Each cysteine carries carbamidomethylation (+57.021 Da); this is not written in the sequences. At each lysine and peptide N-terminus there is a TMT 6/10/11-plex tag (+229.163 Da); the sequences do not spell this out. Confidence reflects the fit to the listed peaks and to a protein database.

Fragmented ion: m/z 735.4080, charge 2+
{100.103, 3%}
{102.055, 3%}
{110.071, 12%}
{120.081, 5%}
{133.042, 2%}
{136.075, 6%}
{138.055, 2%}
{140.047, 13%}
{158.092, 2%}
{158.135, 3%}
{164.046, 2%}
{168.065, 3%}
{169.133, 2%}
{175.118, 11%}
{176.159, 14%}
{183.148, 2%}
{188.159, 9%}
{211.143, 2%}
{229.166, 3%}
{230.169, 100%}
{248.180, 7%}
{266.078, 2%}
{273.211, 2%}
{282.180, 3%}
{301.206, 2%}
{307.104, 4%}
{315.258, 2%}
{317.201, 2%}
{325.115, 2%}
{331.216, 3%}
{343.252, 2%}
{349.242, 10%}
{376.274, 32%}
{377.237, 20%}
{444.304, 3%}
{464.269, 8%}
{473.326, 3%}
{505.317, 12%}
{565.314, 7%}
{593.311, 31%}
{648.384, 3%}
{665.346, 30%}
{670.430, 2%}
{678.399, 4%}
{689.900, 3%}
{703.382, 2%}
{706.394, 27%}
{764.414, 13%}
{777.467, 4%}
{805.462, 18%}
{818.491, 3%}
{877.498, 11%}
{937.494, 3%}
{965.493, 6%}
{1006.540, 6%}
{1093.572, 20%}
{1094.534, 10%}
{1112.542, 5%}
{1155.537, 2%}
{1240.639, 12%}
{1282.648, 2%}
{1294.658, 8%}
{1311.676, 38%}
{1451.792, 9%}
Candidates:
- FSELVCEK, firm, 99%
Modified residues: only the fixed ones
Molecular formula: C60[13C]8H110N12[15N]2O19S
Calculated monoisotopic mass: 1468.8001 Da
Intensity explained: 63%
Precursor neutral mass: 1468.801 Da
Residues whose order the peaks leave open: none
Labelled peaks:
102.055: immonium E
120.081: immonium F
133.042: immonium C(cam)
230.169: whole tag
349.242: a1
376.274: y1
377.237: b1
464.269: b2
505.317: y2
565.314: a3
593.311: b3
665.346: y3
678.399: a4
706.394: b4
764.414: y4
777.467: a5
805.462: b5
877.498: y5
937.494: a6
965.493: b6
1006.540: y6
1093.572: y7
1094.534: b7

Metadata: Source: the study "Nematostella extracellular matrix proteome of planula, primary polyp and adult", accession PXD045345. The analysed material came from Nematostella vectensis. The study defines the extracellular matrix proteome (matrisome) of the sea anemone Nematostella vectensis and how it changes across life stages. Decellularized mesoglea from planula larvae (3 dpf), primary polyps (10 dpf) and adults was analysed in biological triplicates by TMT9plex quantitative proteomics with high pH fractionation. Recorded for this sample: material: decellularized mesoglea (extracellular matrix). The proteins were cleaved with trypsin. Measurements were performed with Q Exactive as the instrument.